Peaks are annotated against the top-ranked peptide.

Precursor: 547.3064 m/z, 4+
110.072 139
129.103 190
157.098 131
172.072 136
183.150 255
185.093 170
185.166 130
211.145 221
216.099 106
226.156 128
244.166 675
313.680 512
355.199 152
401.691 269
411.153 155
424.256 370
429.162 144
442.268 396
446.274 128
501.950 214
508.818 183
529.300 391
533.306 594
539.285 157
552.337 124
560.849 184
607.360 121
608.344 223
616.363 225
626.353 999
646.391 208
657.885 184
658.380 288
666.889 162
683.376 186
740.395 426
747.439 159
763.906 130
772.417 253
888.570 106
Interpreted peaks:
y6 626.353
y2 244.166
y6^2+ 313.680
y8 740.395
y4 442.268
y5 529.300
y4-18 424.256
b12-17^2+ 658.380
a2 183.150
b15-17^2+ 772.417
b11^2+ 616.363
y6-18 608.344
b2 211.145
b14^3+ 501.950
y1-18 129.103
y7 683.376
b12-18^2+ 657.885
b9^2+ 508.818
int PS 185.093
b12^2+ 666.889
Imm-H 110.072
int NG 172.072
int PS-28 157.098
y2-18 226.156
b10^2+ 552.337
b11-18^2+ 607.360
b8 888.570
int QS 216.099
Assignment: LPLKLSHVQSQTNGGPSPTPK
How sure: very high
Molecular formula: C96H160N28O30; Matched intensity: 76%; Cleavages seen: 12 of 20; Source protein: Leucine-rich repeat and fibronectin type-III domain-containing protein 4 (LRFN4, Q6PJG9); Location: 549-569; Species: Homo sapiens; Residues the ladder does not order: L1-P2, L3-V8, P18-T19, P20-K21

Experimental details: The biological source of the sample is Homo sapiens. The digesting enzyme was trypsin. For these spectra the fragmentation method was HCD.